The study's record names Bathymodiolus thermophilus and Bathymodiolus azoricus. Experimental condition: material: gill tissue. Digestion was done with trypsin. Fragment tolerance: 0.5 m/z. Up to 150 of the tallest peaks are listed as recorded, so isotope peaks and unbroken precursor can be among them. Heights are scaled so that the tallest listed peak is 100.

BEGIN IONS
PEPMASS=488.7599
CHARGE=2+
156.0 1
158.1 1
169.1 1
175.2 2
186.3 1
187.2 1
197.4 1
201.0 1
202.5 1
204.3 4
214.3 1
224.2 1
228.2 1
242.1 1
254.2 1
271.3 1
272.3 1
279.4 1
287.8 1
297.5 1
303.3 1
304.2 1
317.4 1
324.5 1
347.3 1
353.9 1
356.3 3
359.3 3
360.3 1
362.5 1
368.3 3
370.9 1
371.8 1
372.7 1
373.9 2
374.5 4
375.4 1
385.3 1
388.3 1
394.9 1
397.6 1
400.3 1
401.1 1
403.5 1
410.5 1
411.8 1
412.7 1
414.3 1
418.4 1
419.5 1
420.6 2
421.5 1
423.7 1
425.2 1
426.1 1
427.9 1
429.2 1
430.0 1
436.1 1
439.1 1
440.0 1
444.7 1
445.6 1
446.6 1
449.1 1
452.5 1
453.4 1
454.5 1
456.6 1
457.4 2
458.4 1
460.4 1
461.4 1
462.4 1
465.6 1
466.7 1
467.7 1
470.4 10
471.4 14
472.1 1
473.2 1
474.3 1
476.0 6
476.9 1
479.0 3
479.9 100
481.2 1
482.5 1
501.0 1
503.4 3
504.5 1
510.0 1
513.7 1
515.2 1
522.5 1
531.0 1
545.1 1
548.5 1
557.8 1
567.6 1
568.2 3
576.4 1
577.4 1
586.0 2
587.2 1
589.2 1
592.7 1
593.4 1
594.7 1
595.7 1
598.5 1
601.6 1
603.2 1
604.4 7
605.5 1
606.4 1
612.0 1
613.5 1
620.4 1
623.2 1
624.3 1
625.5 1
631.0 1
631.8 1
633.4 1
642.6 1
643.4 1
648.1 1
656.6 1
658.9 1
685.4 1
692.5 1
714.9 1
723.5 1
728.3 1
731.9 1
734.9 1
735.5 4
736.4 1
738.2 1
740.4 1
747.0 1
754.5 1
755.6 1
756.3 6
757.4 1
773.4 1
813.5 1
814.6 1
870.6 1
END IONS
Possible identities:
* QLMTEGIGK - 99%
Modified residues: none; Chemical formula: C41H73N11O14S; Calculated monoisotopic mass: 975.5059 Da; Precursor mass error: -0.7 ppm; Intensity explained: 57%; Bonds covered: 4 of 8; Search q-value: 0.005; Precursor neutral mass: 975.505 Da; Residues the ladder does not order: Q1-L2, E5-I7, G8-K9
Fragment assignments: 479.9 parent-18(2+), 604.4 y6, 204.3 y2, 735.5 y7, 356.3 b3-17, 503.4 y5, 359.3 y7-18(2+), 368.3 y7(2+), 457.4 b4-17, 605.5 y6 M+1, 458.4 b4-17 M+1, 504.5 y5 M+1, 736.4 y7 M+1